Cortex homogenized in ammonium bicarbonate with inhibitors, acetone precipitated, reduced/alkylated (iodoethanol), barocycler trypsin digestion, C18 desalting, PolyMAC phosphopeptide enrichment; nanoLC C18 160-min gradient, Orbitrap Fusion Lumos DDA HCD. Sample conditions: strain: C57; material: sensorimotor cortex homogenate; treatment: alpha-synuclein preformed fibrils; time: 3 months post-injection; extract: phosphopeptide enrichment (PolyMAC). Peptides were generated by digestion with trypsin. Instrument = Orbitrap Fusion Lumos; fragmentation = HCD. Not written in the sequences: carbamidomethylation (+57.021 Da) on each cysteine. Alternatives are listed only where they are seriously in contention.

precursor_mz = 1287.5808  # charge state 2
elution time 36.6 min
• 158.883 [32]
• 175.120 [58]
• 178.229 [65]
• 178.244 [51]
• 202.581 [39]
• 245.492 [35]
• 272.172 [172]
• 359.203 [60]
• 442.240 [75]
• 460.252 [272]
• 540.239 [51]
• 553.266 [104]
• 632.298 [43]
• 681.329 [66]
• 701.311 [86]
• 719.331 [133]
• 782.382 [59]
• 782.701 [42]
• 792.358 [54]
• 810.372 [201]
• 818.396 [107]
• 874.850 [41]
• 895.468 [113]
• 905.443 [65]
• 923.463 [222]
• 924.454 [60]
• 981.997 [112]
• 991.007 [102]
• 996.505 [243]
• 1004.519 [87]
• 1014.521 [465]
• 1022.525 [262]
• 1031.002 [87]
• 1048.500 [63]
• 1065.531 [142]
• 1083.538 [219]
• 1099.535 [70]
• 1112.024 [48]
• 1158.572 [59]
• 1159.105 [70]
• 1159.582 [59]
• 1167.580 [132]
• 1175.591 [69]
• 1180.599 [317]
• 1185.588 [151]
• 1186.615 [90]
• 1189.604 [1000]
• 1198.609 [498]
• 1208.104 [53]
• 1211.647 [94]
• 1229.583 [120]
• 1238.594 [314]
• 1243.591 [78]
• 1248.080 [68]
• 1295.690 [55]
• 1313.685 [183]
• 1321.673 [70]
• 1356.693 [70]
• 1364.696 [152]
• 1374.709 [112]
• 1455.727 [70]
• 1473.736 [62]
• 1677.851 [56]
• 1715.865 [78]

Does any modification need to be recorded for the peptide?
Yes. To report: phosphorylation on Y11 and phosphorylation on S13.

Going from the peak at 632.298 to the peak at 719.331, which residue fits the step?
The observed gap, 87.033, agrees with the residue mass of serine (S), 87.032.

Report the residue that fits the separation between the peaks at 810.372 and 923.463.
The residue mass of leucine or isoleucine (L/I) is 113.084, which matches the gap of 113.091.

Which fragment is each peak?
175.120,y1+
272.172,y2+
359.203,y3+
460.252,y4+
632.298,y6+
719.331,y7+
818.396,y8+
1014.521,y10+
553.266,b5+
681.329,b7+
810.372,b8+
923.463,b9+
1022.525,b10+
442.240,y4-H2O+
996.505,y10-H2O+
1083.538,y11-H3PO4+
1211.647,y12-H3PO4+
1031.002,y19-H3PO4++
792.358,b8-H2O+
905.443,b9-H2O+
1004.519,b10-H2O+
782.382,a8+
895.468,a9+
1238.594,precursor-H3PO4++

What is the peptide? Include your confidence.
  AKTDHGAEIVY[Phospho]KS[Phospho]PVVSGDTSPR (90%)

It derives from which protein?
Microtubule-associated protein tau (Mapt, P10637), residues 676 to 698.

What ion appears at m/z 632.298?
m/z 632.298 corresponds to y6+, i.e. the last 6 residues (GDTSPR), charge 1+.

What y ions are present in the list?
y1, y2, y3, y4, y6, y7, y8 and y10.

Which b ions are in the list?
b5, b7, b8, b9 and b10.